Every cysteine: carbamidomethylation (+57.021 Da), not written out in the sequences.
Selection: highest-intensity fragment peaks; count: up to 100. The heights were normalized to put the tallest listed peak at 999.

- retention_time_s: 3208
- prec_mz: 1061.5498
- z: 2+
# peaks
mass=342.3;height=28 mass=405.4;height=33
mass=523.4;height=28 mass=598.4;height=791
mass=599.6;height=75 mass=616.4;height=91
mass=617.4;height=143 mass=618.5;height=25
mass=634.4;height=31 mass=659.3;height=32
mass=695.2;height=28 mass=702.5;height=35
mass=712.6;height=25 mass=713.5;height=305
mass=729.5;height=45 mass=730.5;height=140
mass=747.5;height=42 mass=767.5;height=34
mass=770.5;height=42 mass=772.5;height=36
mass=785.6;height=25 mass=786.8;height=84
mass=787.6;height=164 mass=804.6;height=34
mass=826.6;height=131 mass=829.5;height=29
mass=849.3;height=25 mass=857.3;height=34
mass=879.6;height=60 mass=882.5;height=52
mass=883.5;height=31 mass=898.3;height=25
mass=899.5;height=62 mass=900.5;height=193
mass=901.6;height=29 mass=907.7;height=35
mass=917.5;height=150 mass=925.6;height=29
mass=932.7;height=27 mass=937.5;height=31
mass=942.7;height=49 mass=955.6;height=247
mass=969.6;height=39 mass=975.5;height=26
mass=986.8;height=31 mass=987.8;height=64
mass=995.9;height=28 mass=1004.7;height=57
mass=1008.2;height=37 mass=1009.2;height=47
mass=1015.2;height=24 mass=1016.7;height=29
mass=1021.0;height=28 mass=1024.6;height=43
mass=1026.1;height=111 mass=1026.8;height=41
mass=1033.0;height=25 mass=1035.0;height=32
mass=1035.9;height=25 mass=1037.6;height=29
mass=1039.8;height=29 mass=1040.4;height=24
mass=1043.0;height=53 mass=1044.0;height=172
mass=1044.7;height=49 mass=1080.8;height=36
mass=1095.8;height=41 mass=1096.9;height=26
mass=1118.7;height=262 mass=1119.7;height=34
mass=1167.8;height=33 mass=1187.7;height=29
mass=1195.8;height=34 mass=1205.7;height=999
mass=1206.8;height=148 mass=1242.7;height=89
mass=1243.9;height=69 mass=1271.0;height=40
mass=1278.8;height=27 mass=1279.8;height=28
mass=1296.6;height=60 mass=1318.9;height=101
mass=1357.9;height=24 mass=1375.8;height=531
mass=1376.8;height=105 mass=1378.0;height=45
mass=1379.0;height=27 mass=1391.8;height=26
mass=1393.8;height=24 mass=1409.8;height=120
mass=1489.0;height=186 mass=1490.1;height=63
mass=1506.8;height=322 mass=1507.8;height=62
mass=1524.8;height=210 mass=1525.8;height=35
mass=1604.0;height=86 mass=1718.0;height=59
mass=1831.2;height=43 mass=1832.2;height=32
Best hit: QYLNDLGISYEIDPNLVR (90%)
Modifications: none; Monoisotopic mass: 2121.0742 Da; Mass error: +5.1 ppm; Bonds covered: 11 of 17; Protein match: Histidine--tRNA ligase (hisS, O32039); Taxon: Bacillus subtilis; Observed mass: 2121.085 Da; Stretches of unproven order: Q1-L3, P14-R18
Ions assigned: 405.4 -> b3, 598.4 -> y5, 599.6 -> y5 isotope, 616.4 -> b5-H2O, 617.4 -> b5-NH3, 618.5 -> b5-NH3 isotope, 634.4 -> b5, 713.5 -> y6, 729.5 -> b6-H2O, 730.5 -> b6-NH3, 747.5 -> b6, 804.6 -> b7, 826.6 -> y7, 899.5 -> b8-H2O, 900.5 -> b8-NH3, 901.6 -> b8-NH3 isotope, 917.5 -> b8, 955.6 -> y8, 1004.7 -> b9, 1118.7 -> y9, 1119.7 -> y9 isotope, 1167.8 -> b10, 1187.7 -> y10-H2O, 1205.7 -> y10, 1206.8 -> y10 isotope, 1278.8 -> b11-H2O, 1279.8 -> b11-NH3, 1296.6 -> b11, 1318.9 -> y11, 1375.8 -> y12, 1376.8 -> y12 isotope, 1391.8 -> b12-H2O, 1409.8 -> b12, 1489.0 -> y13, 1490.1 -> y13 isotope, 1506.8 -> b13-H2O, 1524.8 -> b13, 1525.8 -> b13 isotope, 1604.0 -> y14

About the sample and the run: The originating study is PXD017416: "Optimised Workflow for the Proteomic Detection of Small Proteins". The sample is from Bacillus subtilis subsp. subtilis str. 168. Experimental condition: strain: 168 trp+; material: cells (intracellular proteins); extract: Lys-C digest; method: LTQ Orbitrap Elite, CID. How were the ions fragmented? By CID. Fragment tolerance: 0.5 m/z.